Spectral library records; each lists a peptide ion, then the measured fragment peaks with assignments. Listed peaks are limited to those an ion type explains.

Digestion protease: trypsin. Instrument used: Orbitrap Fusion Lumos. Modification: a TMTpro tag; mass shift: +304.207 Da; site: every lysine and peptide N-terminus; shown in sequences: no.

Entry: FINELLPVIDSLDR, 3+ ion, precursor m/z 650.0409
169.133	11	internal PV-CO
175.118	6	y1
197.129	9	internal PV
228.134	5	internal IN
305.216	6	tag ion
452.282	31	b1
457.752	6	y8++
490.260	31	y4
565.369	22	b2
605.287	11	y5
679.410	32	b3
718.368	24	y6
780.455	9	a4
808.450	83	b4
817.440	11	y7
914.491	100	y8
921.538	25	b5
1034.627	8	b6
ID confidence: very high, 99%

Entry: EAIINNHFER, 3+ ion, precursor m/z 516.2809
110.071	15	imm H
175.119	12	y1
294.648	14	y4++
304.161	8	y2
305.214	9	tag ion
366.152	5	internal NNH
434.255	33	b1
451.228	27	y3
477.299	8	a2
505.294	100	b2
588.289	15	y4
590.383	14	a3
618.377	68	b3
685.302	6	y5-NH3
702.328	20	y5
731.464	6	b4
799.345	18	y6-NH3
816.372	41	y6
845.508	8	b5
912.428	9	y7-NH3
929.457	19	y7
959.553	6	b6
1042.536	5	y8
1113.579	12	y9
ID confidence: very high, 99%

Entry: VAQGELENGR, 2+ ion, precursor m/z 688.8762
175.119	18	y1
215.114	5	y2-NH3
232.140	10	y2
305.214	19	tag ion
329.156	20	y3-NH3
346.183	62	y3
376.287	38	a1
386.167	5	internal AQGE
404.282	71	b1
475.225	10	y4
475.319	32	b2
571.283	7	y5-NH3
575.383	5	a3
588.309	52	y5
603.378	27	b3
660.400	15	b4
679.871	9	precursor-H2O++
680.362	18	precursor-NH3++
717.350	4	y6
757.346	4	y7-NH3
761.443	10	a5
774.372	25	y7
789.441	69	b5
874.531	3	a6
884.418	4	y8-H2O
885.406	5	y8-NH3
902.428	20	y8
902.528	18	b6
956.443	6	y9-NH3
973.468	100	y9
1003.574	3	a7
1031.568	23	b7
1145.607	4	b8
ID confidence: very high, 99%